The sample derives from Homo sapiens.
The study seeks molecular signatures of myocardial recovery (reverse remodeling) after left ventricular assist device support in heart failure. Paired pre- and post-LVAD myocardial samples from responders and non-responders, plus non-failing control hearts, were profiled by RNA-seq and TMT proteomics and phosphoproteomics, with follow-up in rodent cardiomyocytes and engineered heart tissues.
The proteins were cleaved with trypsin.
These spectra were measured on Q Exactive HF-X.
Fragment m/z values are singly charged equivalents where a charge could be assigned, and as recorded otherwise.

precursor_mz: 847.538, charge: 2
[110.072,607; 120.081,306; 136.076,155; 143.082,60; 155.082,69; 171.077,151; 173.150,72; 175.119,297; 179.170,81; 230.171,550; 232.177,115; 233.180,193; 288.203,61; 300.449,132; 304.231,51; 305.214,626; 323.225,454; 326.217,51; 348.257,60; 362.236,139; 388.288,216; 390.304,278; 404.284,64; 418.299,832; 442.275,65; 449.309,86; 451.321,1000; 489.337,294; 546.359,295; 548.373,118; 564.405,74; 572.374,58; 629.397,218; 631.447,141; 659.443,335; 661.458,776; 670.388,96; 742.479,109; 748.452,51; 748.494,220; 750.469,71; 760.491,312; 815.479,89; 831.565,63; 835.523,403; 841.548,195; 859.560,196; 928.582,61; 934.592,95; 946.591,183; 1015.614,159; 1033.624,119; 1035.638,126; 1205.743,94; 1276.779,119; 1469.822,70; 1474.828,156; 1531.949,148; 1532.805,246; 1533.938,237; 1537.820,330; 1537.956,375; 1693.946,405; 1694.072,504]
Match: [TMTpro]-LAGLTVSSPLK[TMTpro], confident
Calculated monoisotopic mass: 1693.0635 Da; Intensity explained: 53%; Backbone bonds with an ion: 10 of 10; Protein: Protein phosphatase Slingshot homolog 1 (SSH1, Q8WYL5); Taxon: Homo sapiens; Observed mass: 1693.061 Da
Ion assignments:
305.214 cleaved tag
390.304 a1
418.299 b1
451.321 y1
489.337 b2
546.359 b3
564.405 y2
631.447 a4
659.443 b4
661.458 y3
742.479 b5-H2O
748.494 y4
760.491 b5
831.565 a6
835.523 y5
841.548 b6-H2O
859.560 b6
928.582 b7-H2O
934.592 y6
946.591 b7
1015.614 b8-H2O
1033.624 b8
1035.638 y7
1205.743 y9
1276.779 y10
1694.072 precursor